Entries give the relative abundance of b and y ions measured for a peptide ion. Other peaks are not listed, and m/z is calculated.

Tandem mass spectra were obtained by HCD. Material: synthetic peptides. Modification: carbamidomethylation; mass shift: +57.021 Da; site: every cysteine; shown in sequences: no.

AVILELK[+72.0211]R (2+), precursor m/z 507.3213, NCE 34
```
730.446	100 "y5",
617.362	81 "y4",
843.530	72 "y6",
171.113	38 "b2",
488.319	29 "y3",
175.119	17 "y1",
284.197	17 "b3",
375.235	8 "y2",
365.727	1 "y5(2+)",
942.598	1 "y7",
397.281	1 "b4",
422.269	1 "y6(2+)",
526.324	1 "b5"
```

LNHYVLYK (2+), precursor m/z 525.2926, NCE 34
```
411.729	100 "y6(2+)",
147.113	97 "y1",
310.176	90 "y2",
627.325	76 "b5",
685.392	65 "y5",
365.193	52 "b3",
822.451	51 "y6",
468.751	47 "y7(2+)",
740.409	40 "b6",
528.257	39 "b4",
522.329	37 "y4",
423.260	31 "y3",
228.134	18 "b2",
936.494	16 "y7",
903.472	6 "b7",
314.166	1 "b5(2+)"
```

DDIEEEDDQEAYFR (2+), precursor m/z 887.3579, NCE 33
```
1301.528	100 "y10",
1172.485	91 "y9",
1043.443	76 "y8",
1430.571	72 "y11",
813.389	69 "y6",
322.187	53 "y2",
556.288	52 "y4",
231.061	52 "b2",
928.416	50 "y7",
175.119	48 "y1",
485.251	46 "y3",
344.145	40 "b3",
685.330	29 "y5",
473.188	20 "b4",
602.230	7 "b5"
```